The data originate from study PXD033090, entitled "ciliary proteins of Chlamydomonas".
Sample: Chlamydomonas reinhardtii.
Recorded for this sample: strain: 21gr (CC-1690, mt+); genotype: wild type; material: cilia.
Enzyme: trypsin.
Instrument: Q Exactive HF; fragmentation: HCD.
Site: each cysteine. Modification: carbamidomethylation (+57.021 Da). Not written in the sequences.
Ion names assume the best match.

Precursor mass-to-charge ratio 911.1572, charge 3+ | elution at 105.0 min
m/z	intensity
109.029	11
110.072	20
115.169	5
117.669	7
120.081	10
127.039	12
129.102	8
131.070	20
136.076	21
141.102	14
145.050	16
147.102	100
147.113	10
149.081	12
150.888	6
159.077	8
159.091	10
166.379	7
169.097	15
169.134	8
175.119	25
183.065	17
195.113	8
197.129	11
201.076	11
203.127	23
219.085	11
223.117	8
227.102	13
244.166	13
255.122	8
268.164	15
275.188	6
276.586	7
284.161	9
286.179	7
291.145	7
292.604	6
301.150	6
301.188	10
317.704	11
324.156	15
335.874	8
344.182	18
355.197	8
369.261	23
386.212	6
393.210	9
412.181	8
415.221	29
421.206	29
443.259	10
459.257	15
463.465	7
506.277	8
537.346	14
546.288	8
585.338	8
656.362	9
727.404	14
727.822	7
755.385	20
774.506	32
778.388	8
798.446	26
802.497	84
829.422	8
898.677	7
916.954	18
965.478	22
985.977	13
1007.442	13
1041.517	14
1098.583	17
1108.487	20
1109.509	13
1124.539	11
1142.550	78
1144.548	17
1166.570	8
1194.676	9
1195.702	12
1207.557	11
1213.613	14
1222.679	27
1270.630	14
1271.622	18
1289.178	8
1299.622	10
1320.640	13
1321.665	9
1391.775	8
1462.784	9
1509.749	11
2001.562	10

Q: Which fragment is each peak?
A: 129.10 = y_1-18, 147.11 = y_1, 244.17 = y_2, 284.16 = y_3-17, 301.15 = int GGSV, 301.19 = y_3, 317.70 = b_6(2+), 324.16 = int PPE, 355.20 = y_4-17, 369.26 = b_3, 412.18 = int PAAGN[Deamidated], 421.21 = int PPPE, 443.26 = y_5, 537.35 = b_5, 585.34 = y_7, 656.36 = y_8, 727.40 = y_9, 755.39 = y_19(2+), 798.45 = y_10, 802.50 = b_8, 916.95 = y_22(2+), 965.48 = y_23(2+), 1098.58 = y_14, 1213.61 = y_15, 1222.68 = b_12, 1270.63 = y_16, 1271.62 = y_16 13C, 1509.75 = y_19

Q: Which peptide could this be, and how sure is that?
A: IVRPAPPAPPPEPAAGN[Deamidated]GGSVAAAAAAAGPK - very high, 98%

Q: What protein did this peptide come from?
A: TIR domain-containing protein (CHLRE_06g278186v5, A0A2K3DP27), residues 599 to 629.

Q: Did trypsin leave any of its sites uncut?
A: Count: 0.

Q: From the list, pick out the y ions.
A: y1, y2, y3, y5, y7, y8, y9, y10, y14, y15, y16, y19, y22 and y23.

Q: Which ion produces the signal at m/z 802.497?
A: What appears at m/z 802.497 is b_8, namely the first 8 residues (IVRPAPPA), charge 1+.